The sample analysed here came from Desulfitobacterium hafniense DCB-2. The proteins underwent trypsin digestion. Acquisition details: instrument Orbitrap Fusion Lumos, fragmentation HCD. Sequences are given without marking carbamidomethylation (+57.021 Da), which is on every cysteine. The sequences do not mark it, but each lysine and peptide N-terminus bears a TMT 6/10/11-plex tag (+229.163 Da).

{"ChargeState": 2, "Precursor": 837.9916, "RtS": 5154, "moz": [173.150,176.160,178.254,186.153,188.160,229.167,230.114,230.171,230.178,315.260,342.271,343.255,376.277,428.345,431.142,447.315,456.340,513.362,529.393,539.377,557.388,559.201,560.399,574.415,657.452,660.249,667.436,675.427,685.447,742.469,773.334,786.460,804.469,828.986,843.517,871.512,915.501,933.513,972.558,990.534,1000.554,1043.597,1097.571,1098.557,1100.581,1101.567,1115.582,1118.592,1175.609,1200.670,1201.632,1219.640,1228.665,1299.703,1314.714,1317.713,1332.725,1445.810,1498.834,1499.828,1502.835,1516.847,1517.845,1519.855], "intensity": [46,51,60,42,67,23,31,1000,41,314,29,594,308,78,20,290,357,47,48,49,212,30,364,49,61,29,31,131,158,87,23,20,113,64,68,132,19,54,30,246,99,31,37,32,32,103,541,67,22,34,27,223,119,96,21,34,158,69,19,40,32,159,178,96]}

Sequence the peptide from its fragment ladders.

For precursor m/z 837.9916 and charge 2+: neutral mass 1673.969 Da.

y ladder from the C-terminus, baseline water + proton = 19.018:
y1 376.277: +357.259 = K(+229.16)
y2 447.315: +71.038 = A
y3 560.399: +113.084 = L/I
y4 675.427: +115.028 = D
y5 804.469: +129.042 = E
y6 933.513: +129.044 = E
y7 990.534: +57.021 = G
y8 1118.592: +128.058 = Q
y9 1219.640: +101.048 = T
y10 1332.725: +113.085 = L/I
From the final y ion to the full peptide (MH+): 342.25 = L/I with the terminal +229.16

Here is the b series, read from the N-terminus and starting from a proton (1.007):
b1 343.255: +342.248 = L/I with the terminal +229.16
b2 456.340: +113.085 = L/I
b3 557.388: +101.048 = T
b4 685.447: +128.059 = Q
b5 742.469: +57.022 = G
b6 871.512: +129.043 = E
b7 1000.554: +129.042 = E
b8 1115.582: +115.028 = D
b9 1228.665: +113.083 = L/I
b10 1299.703: +71.038 = A
End of the b ladder to MH+ - H2O: 357.26 = K(+229.16)

The spectrum is assigned to LLTQGEEDIAK, calculated mass 1673.961 Da. These steps cannot tell L from I.

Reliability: firm, 99%
Matched peaks:
- 230.114: int(TQ)
- 230.171: intact tag
- 315.260: a1
- 343.255: b1
- 376.277: y1
- 428.345: a2
- 431.142: int(GEED)
- 447.315: y2
- 456.340: b2
- 529.393: a3
- 539.377: b3-H2O
- 557.388: b3
- 560.399: y3
- 657.452: a4
- 667.436: b4-H2O
- 675.427: y4
- 685.447: b4
- 742.469: b5
- 786.460: y5-H2O
- 804.469: y5
- 828.986: precursor-H2O 2+
- 843.517: a6
- 871.512: b6
- 915.501: y6-H2O
- 933.513: y6
- 972.558: a7
- 990.534: y7
- 1000.554: b7
- 1097.571: b8-H2O
- 1098.557: b8-NH3
- 1100.581: y8-H2O
- 1101.567: y8-NH3
- 1115.582: b8
- 1118.592: y8
- 1200.670: a9
- 1201.632: y9-H2O
- 1219.640: y9
- 1228.665: b9
- 1299.703: b10
- 1314.714: y10-H2O
- 1332.725: y10